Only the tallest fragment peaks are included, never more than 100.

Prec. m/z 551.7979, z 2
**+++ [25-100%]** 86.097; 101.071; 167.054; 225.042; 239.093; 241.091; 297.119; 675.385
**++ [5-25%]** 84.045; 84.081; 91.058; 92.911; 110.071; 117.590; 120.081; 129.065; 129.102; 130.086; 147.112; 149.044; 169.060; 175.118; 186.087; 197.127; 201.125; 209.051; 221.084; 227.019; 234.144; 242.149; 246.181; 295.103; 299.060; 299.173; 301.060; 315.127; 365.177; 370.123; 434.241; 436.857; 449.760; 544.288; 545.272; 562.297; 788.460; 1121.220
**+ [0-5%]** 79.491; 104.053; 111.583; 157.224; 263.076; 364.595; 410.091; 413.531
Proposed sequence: EGQLIQGMVK
Posterior probability: 99%
Other candidates: nothing close
Formula: C47H83N13O15S
Calculated monoisotopic mass: 1101.5852 Da
Precursor error: -3.6 ppm
Backbone bonds with an ion: 6 of 9
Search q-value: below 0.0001
From protein: Small ribosomal subunit protein bS1 (rpsA, A0A0K2G782)
Species: Nitrospira moscoviensis
Measured neutral mass: 1101.581 Da
Peaks accounted for:
84.045,imm E-H2O
84.081,imm K-NH3
86.097,imm L/I
101.071,imm Q
104.053,imm M
129.102,y1-H2O
130.086,y1-NH3
147.112,y1
169.060,b2-H2O
246.181,y2
297.119,b3-H2O
299.173,int(GQL)
315.127,b3
434.241,y4
545.272,y5-NH3
562.297,y5
675.385,y6
788.460,y7

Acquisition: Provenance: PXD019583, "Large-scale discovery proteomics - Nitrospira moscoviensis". Species: Nitrospira moscoviensis. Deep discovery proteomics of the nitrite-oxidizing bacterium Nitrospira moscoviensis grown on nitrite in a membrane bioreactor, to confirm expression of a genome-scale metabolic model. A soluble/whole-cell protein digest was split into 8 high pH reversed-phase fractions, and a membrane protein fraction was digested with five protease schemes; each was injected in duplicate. Sample conditions: run type: fraction series; strain: M-1; genome: NZ_CP011801.1; material: cells; medium: NOB mineral salts medium with nitrite; setting: membrane bioreactor, steady state; extract: soluble protein fraction, high pH reversed-phase fractionated; fraction: high pH fraction 6. The peptides result from digestion with trypsin. MS instrument: Q Exactive.